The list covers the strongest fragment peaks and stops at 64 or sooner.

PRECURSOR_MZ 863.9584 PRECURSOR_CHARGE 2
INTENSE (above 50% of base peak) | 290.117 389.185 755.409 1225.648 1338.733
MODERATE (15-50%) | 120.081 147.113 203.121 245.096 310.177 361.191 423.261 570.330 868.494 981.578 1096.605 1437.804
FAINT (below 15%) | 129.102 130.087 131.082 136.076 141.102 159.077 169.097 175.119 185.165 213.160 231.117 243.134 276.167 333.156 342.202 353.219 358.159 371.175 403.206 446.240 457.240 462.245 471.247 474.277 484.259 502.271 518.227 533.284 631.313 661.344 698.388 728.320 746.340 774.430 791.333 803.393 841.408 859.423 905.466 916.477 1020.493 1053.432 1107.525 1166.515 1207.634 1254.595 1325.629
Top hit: SAMVLEDLIGQFLYK
How sure: 99%
Lower-ranked matches: none
Modifications: none
Molecular formula: C80H127N17O23S
Error: +0.6 ppm
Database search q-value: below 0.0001
Taxon: Photorhabdus laumondii
Neutral mass: 1725.902 Da
Order not shown by the fragments: S1-A2
Fragment matches: imm F (120.081), y1-H2O (129.102), y1-NH3 (130.087), a2 (131.082), imm Y (136.076), y1 (147.113), b2 (159.077), int. VL-CO (185.165), int. MV-CO (203.121), int. VL (213.160), int. MV (231.117), int. LE (243.134), b3 (290.117), y2 (310.177), int. GQF (333.156), int. VLE (342.202), int. LED (358.159), a4 (361.191), b4-H2O (371.175), b4 (389.185), y3 (423.261), int. IGQF (446.240), int. LEDL (471.247), a5 (474.277), b5-H2O (484.259), b5 (502.271), y4 (570.330), b6 (631.313), y5 (698.388), b7 (746.340), y6 (755.409), b8-H2O (841.408), b8 (859.423), y7 (868.494), y8 (981.578), y9 (1096.605), y10-H2O (1207.634), y10 (1225.648), y11 (1338.733), y12 (1437.804)

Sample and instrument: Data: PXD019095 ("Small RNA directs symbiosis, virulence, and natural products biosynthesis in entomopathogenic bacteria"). Source species: Photorhabdus laumondii. Proteins were proteolysed with trypsin. Data were collected on Q Exactive.